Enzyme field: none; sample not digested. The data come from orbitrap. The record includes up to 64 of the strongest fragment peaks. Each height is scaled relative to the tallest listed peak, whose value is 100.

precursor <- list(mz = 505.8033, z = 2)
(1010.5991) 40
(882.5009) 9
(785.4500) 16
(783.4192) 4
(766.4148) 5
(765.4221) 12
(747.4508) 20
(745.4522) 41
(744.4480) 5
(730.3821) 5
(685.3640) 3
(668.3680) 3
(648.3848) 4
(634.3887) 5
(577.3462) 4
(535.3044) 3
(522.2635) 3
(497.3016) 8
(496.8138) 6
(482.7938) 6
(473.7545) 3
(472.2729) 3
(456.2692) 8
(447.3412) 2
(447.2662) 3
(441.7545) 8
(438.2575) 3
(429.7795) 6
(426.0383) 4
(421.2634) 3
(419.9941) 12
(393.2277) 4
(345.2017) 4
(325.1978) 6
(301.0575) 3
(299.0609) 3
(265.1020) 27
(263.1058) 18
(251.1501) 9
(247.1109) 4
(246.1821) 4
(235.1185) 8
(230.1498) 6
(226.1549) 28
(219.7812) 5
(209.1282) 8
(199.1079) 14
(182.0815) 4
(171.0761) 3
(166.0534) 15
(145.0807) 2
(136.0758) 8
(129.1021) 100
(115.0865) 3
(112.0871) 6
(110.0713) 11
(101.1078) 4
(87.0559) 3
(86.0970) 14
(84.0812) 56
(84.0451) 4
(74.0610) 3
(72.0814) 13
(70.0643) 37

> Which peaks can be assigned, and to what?
246.1821 (y2+); 535.3044 (y5+); 648.3848 (y6+); 785.4500 (y7+); 393.2277 (y7++); 882.5009 (y8+); 441.7545 (y8++); 226.1549 (b2+); 577.3462 (b5+); 765.4221 (b7+); 447.2662 (b8++); 209.1282 (b2-NH3+); 345.2017 (b3-H2O+); 438.2575 (b8-H2O++); 101.1078 (a1+); 1010.5991 (prec+); 70.0643 (imm P); 72.0814 (imm V); 74.0610 (imm T); 84.0812 (imm K-NH3); 86.0970 (imm L/I); 110.0713 (imm H)

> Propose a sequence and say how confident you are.
1. KPHLTSTKV [very strong]

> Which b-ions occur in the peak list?
b2, b5, b7 and b8.

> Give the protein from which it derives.
Ras-related protein Rab-38 (RAB38, P57729), residues 194 to 202.

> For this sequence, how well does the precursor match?
Theoretical m/z = 505.8033, thus error = 0.0 ppm.

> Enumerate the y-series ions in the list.
y2, y5, y6, y7 and y8.